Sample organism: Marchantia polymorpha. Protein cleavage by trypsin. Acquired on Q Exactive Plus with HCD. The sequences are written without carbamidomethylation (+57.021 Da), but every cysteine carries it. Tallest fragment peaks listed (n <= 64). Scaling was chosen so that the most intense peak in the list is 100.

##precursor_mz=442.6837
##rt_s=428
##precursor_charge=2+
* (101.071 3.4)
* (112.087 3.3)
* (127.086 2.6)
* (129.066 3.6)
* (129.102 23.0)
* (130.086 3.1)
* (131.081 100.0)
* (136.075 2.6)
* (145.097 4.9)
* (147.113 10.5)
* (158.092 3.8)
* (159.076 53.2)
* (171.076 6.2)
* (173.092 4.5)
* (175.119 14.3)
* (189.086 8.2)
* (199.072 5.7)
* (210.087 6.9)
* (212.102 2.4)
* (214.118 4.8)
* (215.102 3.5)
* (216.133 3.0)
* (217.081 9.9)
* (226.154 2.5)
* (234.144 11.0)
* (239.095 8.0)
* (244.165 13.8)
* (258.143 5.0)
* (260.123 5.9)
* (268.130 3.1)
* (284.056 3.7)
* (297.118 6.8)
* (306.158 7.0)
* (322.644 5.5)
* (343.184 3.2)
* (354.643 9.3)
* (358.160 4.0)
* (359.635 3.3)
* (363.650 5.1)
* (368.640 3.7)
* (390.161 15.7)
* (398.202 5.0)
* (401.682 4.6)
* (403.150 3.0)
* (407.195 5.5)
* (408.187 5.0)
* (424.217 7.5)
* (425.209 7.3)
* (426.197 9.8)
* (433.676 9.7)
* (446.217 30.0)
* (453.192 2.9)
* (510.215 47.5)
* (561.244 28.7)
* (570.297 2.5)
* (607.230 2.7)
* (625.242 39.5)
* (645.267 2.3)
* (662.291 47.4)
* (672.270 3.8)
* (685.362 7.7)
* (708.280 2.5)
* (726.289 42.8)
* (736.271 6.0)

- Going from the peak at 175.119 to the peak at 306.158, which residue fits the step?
  With a residue mass of 131.040, methionine (M) matches the gap of 131.039.

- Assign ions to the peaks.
  175.12 = y1; 306.16 = y2; 453.19 = y3; 510.22 = y4; 625.24 = y5; 726.29 = y6; 363.65 = y6++; 159.08 = b2; 260.12 = b3; 158.09 = y1-NH3; 446.22 = y4-CH4SO; 561.24 = y5-CH4SO; 607.23 = y5-H2O; 662.29 = y6-CH4SO; 708.28 = y6-H2O; 354.64 = y6-H2O++; 390.16 = y7-H2O++; 131.08 = a2; 433.68 = precursor-H2O++; 145.10 = int. AT-CO; 173.09 = int. AT; 189.09 = int. TD-CO; 199.07 = int. TD-H2O; 217.08 = int. TD; 112.09 = immonium R-NH3

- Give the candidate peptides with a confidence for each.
  1) SATDGM[Oxidation]MR | strong
2) SATDGMM[Oxidation]R | very weak
The peaks do not settle the modification site.